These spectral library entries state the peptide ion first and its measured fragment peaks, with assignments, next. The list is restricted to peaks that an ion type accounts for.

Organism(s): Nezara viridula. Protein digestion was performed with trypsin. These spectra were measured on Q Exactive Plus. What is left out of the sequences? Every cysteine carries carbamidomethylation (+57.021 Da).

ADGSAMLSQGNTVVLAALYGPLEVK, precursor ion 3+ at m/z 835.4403
246.183 ... 8% <y2>
533.202 ... 10% <b6>
585.363 ... 12% <y5>
642.383 ... 100% <y6>
646.287 ... 12% <b7>
805.444 ... 88% <y7>
918.529 ... 25% <y8>
989.562 ... 36% <y9>
1060.599 ... 25% <y10>
1115.483 ... 8% <b12-18>
1116.458 ... 8% <b12-17>
1133.487 ... 20% <b12>
1173.685 ... 10% <y11>
1215.527 ... 8% <b13-17>
1272.756 ... 8% <y12>
1331.618 ... 21% <b14>
Probability correct: 99%